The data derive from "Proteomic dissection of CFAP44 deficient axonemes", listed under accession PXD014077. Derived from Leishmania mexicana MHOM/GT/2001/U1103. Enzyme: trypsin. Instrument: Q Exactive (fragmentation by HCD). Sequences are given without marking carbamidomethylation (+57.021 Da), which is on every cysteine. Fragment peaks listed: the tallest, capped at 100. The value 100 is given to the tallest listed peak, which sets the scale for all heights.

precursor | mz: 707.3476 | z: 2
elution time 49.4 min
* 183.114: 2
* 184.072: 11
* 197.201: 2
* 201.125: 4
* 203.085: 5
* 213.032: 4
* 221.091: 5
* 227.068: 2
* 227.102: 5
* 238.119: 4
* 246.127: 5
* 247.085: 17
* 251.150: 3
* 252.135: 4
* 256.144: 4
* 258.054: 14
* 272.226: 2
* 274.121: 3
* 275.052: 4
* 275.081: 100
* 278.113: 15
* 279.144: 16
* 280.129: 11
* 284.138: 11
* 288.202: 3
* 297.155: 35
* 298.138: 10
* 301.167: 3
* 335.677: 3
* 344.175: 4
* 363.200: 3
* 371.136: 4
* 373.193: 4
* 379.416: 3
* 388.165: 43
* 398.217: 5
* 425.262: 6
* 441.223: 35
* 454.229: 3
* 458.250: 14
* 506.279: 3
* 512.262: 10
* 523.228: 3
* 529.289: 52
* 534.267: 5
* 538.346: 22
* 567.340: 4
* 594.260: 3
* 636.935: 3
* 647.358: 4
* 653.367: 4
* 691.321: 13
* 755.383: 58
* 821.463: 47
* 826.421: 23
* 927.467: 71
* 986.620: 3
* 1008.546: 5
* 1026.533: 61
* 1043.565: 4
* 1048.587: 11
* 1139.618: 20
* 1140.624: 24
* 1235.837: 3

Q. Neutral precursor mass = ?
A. 1412.681 Da. Working: subtract the proton mass 1.00728 from the m/z, then multiply by 2.

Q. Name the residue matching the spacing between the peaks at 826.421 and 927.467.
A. gap=101.046; residue=threonine (T); residue mass=101.048

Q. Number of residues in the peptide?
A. Residue count: 12.

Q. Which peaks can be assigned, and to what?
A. y3 at 458.250, y4 at 529.289, y6 at 755.383, y7 at 826.421, y8 at 927.467, y9 at 1026.533, y10 at 1139.618, b2 at 275.081, b3 at 388.165, y2-NH3 at 344.175, y3-NH3 at 441.223, y4-NH3 at 512.262, b2-NH3 at 258.054, b3-NH3 at 371.136, a2 at 247.085, int VT-H2O at 183.114, int VT at 201.125, int PE at 227.102, int CI-CO at 246.127, int PW-CO at 256.144, int CI at 274.121, int APE-H2O at 280.129, int PW at 284.138, int APE at 298.138, int CIV at 373.193, y10 isotope at 1140.624

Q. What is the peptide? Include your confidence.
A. {"NCIVTAPEAPWR": 0.99}